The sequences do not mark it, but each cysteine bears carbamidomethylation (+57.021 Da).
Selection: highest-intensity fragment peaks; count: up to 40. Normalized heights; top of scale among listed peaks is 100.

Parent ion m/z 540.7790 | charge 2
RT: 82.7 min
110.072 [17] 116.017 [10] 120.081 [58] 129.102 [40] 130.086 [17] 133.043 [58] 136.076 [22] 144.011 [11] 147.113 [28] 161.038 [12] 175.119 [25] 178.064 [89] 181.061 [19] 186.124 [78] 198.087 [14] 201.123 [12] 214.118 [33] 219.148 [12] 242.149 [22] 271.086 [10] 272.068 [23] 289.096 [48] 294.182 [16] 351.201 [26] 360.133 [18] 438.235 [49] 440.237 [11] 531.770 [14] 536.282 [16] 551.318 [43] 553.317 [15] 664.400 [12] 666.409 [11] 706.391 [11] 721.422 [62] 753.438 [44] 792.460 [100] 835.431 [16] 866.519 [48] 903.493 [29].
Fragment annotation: 147.113 (y1) | 294.182 (y2) | 351.201 (y3) | 438.235 (y4) | 551.318 (y5) | 664.400 (y6) | 721.422 (y7) | 792.460 (y8) | 289.096 (b2) | 360.133 (b3) | 129.102 (y1-H2O) | 130.086 (y1-NH3) | 903.493 (y9-NH3) | 271.086 (b2-H2O) | 272.068 (b2-NH3) | 133.043 (a1) | 531.770 (parent-H2O++) | 201.123 (internal-LS) | 242.149 (internal-AGI) | 120.081 (F immonium)
First choice: CQAGILSGFK
Match confidence: 0.99
Modified residues: only the fixed ones | Formula: C47H77N13O14S | Intensity explained: 57% | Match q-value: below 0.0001 | Observed mass: 1079.543 Da | Residues whose order the peaks leave open: C1-Q2
Apparently also in the isolation window: NVLSLLHQR (2+, m/z 540.32): 175.119 (y1) | 214.118 (b2) | 440.237 (y3) | 553.317 (y4) | 753.438 (y6) | 866.519 (y7)

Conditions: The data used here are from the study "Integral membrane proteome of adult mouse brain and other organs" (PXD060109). Sample: Mus musculus. Sample conditions: genotype: wild type; material: lung; extract: integral membrane fraction (carbonate-extracted); time: adult. Digest: trypsin.